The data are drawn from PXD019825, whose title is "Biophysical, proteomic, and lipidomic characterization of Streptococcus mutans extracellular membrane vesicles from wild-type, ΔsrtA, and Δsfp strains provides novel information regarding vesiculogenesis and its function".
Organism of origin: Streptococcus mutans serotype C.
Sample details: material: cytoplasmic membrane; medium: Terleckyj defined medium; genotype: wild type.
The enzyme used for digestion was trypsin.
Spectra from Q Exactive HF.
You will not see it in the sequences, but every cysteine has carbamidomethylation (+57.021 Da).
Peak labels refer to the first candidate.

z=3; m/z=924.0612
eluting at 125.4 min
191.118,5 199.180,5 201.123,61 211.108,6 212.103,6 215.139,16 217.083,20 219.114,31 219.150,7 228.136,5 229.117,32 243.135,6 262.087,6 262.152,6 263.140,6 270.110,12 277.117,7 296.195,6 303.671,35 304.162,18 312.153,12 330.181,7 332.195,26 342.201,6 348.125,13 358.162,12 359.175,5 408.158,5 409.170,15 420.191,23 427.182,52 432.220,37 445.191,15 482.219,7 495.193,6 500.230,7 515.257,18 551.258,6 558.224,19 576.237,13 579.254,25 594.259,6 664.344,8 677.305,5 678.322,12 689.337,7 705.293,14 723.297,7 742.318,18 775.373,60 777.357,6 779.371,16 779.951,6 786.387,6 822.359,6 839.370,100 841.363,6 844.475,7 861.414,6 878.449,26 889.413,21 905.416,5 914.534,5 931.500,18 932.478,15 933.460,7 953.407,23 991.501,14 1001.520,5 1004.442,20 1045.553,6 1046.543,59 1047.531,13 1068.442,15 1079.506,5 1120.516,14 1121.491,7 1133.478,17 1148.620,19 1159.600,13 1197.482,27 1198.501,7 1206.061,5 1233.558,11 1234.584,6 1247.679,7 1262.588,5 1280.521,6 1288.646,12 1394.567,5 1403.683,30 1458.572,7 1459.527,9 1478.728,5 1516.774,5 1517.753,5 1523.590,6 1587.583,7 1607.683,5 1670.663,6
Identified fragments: 304.162 is y(2) +ER, 432.220 is y(3) +Q, 579.254 is y(4) +M[Oxidation], 742.318 is y(5) +Y, 839.370 is y(6) +P, 420.191 is y(6)²⁺, 953.407 is y(7) +N, 1068.442 is y(8) +D, 1197.482 is y(9) +E, 1458.572 is y(11) +NM[Oxidation], 1587.583 is y(12) +E, 229.117 is b(2) +EV, 445.191 is b(4) +TD, 576.237 is b(5) +M, 723.297 is b(6) +F, 822.359 is b(7) +V, 515.257 is y(4)-CH4SO, 678.322 is y(5)-CH4SO, 775.373 is y(6)-CH4SO, 889.413 is y(7)-CH4SO, 1004.442 is y(8)-CH4SO, 1133.478 is y(9)-CH4SO, 1280.521 is y(10)-CH4SO, 1394.567 is y(11)-CH4SO, 1670.663 is y(13)-CH4SO, 211.108 is b(2)-H2O, 312.153 is b(3)-H2O, 427.182 is b(4)-H2O, 558.224 is b(5)-H2O, 705.293 is b(6)-H2O, 905.416 is b(8)-H2O, 201.123 is a(2), 348.125 is int. TDM, 408.158 is int. PYM[Oxidation], 495.193 is int. TDMF
Best match: EVTDMFVTLFENM[Oxidation]EDNPYM[Oxidation]QER 99%
Mods: oxidation on M13 and oxidation on M19 | Monoisotopic mass: 2769.1608 Da | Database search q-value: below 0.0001 | Protein's organism: Streptococcus mutans | Precursor neutral mass: 2769.162 Da | Order not fixed by the main ion series: E1-V2, T3-D4, T8-F10, N12-M13, E21-R22